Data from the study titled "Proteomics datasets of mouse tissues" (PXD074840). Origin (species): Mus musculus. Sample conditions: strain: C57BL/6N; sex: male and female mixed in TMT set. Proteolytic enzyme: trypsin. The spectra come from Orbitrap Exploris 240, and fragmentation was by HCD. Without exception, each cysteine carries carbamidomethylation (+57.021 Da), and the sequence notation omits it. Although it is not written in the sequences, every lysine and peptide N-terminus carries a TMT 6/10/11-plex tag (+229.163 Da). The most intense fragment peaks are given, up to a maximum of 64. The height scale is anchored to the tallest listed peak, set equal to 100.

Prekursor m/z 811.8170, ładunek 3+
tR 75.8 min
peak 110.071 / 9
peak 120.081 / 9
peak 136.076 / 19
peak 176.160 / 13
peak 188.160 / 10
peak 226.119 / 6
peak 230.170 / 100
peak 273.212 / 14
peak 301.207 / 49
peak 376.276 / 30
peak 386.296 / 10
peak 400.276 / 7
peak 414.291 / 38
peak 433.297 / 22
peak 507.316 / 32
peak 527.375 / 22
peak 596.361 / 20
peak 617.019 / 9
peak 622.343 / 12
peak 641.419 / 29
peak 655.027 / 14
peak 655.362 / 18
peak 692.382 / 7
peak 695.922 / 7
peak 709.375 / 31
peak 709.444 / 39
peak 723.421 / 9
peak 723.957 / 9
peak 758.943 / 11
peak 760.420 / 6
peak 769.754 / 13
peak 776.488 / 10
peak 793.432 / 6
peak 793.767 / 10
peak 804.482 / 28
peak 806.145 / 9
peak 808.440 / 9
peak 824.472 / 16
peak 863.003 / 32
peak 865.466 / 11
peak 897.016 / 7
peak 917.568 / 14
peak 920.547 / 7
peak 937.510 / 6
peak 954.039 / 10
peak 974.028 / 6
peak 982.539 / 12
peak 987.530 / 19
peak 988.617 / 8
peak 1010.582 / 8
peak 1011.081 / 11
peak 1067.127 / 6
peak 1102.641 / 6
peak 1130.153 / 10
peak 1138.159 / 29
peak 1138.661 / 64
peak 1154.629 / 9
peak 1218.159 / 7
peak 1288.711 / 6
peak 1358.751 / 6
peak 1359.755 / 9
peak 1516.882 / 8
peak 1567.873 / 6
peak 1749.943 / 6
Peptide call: AILNYIATKYDLYGK [almost certain]
Modified residues: only the fixed ones | Precursor error: +0.2 ppm | Bond coverage: 13 of 14 | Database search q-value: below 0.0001 | Precursor neutral mass: 2432.429 Da
Ions assigned:
peak 110.071 / 9 <?>
peak 120.081 / 9 <?>
peak 136.076 / 19 <Y immonium>
peak 176.160 / 13 <?>
peak 188.160 / 10 <?>
peak 226.119 / 6 <?>
peak 230.170 / 100 <whole tag>
peak 273.212 / 14 <a1>
peak 301.207 / 49 <b1>
peak 376.276 / 30 <y1>
peak 386.296 / 10 <a2>
peak 400.276 / 7 <?>
peak 414.291 / 38 <b2>
peak 433.297 / 22 <y2>
peak 507.316 / 32 <?>
peak 527.375 / 22 <b3>
peak 596.361 / 20 <y3>
peak 617.019 / 9 <?>
peak 622.343 / 12 <?>
peak 641.419 / 29 <b4>
peak 655.027 / 14 <?>
peak 655.362 / 18 <?>
peak 692.382 / 7 <?>
peak 695.922 / 7 <?>
peak 709.375 / 31 <?>
peak 709.444 / 39 <y4>
peak 723.421 / 9 <y8++>
peak 723.957 / 9 <b9++>
peak 758.943 / 11 <y9++>
peak 760.420 / 6 <?>
peak 769.754 / 13 <?>
peak 776.488 / 10 <a5>
peak 793.432 / 6 <?>
peak 793.767 / 10 <?>
peak 804.482 / 28 <b5>
peak 806.145 / 9 <precursor-NH3+++>
peak 808.440 / 9 <?>
peak 824.472 / 16 <y5>
peak 863.003 / 32 <b11++>
peak 865.466 / 11 <?>
peak 897.016 / 7 <y11++>
peak 917.568 / 14 <b6>
peak 920.547 / 7 <?>
peak 937.510 / 6 <?>
peak 954.039 / 10 <y12++>
peak 974.028 / 6 <?>
peak 982.539 / 12 <?>
peak 987.530 / 19 <y6>
peak 988.617 / 8 <?>
peak 1010.582 / 8 <y13++>
peak 1011.081 / 11 <y13++ 13C>
peak 1067.127 / 6 <y14++>
peak 1102.641 / 6 <?>
peak 1130.153 / 10 <?>
peak 1138.159 / 29 <?>
peak 1138.661 / 64 <?>
peak 1154.629 / 9 <?>
peak 1218.159 / 7 <?>
peak 1288.711 / 6 <?>
peak 1358.751 / 6 <?>
peak 1359.755 / 9 <?>
peak 1516.882 / 8 <y9>
peak 1567.873 / 6 <?>
peak 1749.943 / 6 <?>
Probable co-eluting peptide: AVYELLKDRWDDLTEAGVSDMK/4 at m/z 811.19, with b2 400.28, y2 507.32, y3 622.34, b4 692.38, y4 709.38, y5 808.44, y6 865.47